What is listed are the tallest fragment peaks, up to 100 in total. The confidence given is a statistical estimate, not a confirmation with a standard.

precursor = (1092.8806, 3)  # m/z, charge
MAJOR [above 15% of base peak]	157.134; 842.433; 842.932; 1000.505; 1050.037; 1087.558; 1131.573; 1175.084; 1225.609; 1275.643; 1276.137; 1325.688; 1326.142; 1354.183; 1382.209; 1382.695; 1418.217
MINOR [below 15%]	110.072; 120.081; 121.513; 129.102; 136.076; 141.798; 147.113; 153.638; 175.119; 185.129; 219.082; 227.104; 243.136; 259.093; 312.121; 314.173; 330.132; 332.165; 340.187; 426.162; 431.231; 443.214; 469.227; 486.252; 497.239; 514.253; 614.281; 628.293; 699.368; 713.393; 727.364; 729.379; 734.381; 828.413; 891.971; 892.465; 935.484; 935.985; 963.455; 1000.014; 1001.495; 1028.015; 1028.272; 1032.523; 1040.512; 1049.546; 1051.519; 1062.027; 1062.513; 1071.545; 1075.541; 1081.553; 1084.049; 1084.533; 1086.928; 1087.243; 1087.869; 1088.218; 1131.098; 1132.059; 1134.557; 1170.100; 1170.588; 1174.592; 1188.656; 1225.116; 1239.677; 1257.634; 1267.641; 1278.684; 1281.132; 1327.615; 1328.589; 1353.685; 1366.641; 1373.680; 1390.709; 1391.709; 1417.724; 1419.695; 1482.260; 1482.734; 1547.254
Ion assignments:
175.119  y1 +R
1188.656  y10
729.379  y13++ +GPD
842.433  y15++ +PE
891.971  y16++ +V
935.484  y17++ +S
1000.014  y18++ +E
1049.546  y19++ +V
1174.592  y21++ +SY
1225.116  y22++ +T
1275.643  y23++ +T
1353.685  y25++ +GV
1382.209  y26++ +G
1417.724  y27++ +A
1482.260  y28++ +E
185.129  b2 +AL
314.173  b3 +E
443.214  b4 +E
514.253  b5 +A
628.293  b7 +GG
727.364  b8 +V
828.413  b9 +T
1040.512  y19-H2O++
1373.680  y26-NH3++
157.134  a2
699.368  a8
312.121  internal EEA-H2O
330.132  internal EEA
136.076  imm. Y
842.932  y15++ isotope
935.985  y17++ isotope
1225.609  y22++ isotope
1276.137  y23++ isotope
1354.183  y25++ isotope
1418.217  y27++ isotope
Candidates:
  ALEEAGGVTTSYVESVPEGPDSERVILNMAR (99%)
Formula: C139H226N38O51S | Theoretical neutral mass: 3275.5980 Da | Precursor error: +6.7 ppm | Intensity explained: 50% | Bond coverage: 17 of 30 | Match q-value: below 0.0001 | Protein match: Membrane protein, Bmp family (DVU_1067, Q72D62) | Residues: 80-110 | Observed mass: 3275.620 Da

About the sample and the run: Species in the dataset: Nitratidesulfovibrio vulgaris str. Hildenborough and Methanococcus maripaludis S2. The sample: material: whole cells; medium: CCMA medium, anaerobic, 37 °C; time: stationary phase. Enzyme used for proteolysis: trypsin. Spectra from Orbitrap Exploris 480, fragmentation method HCD.